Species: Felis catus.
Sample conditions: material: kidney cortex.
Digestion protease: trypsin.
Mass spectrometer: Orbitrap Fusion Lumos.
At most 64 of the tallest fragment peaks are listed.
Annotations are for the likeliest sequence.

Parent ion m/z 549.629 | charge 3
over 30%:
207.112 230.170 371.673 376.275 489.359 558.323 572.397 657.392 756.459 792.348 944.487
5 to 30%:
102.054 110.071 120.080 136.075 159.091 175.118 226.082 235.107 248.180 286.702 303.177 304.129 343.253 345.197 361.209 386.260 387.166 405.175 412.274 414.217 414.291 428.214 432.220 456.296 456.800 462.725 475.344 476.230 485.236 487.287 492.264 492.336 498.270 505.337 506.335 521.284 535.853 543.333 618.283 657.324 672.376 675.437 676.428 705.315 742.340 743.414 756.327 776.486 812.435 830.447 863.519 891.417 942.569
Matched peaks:
mz,ion
175.118,y1+ +R
303.177,y2+ +Q
432.220,y3+ +E
618.283,y5+ +GE
705.315,y6+ +S
792.348,y7+ +S
891.417,y8+ +V
487.287,b2+ +[+229.1629]-WA
558.323,b3+ +A
657.392,b4+ +V
756.459,b5+ +V
102.054,imm E
159.091,imm W
230.170,tag ion
Best match: [+229.1629]-WAAVVVSSGEEQR (99%)
Molecular formula: C69[13C]4H116N19[15N]O23; Explained intensity: 34%; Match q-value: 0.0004; Observed mass: 1645.865 Da; Stretches of unproven order: W1-A2, G9-E10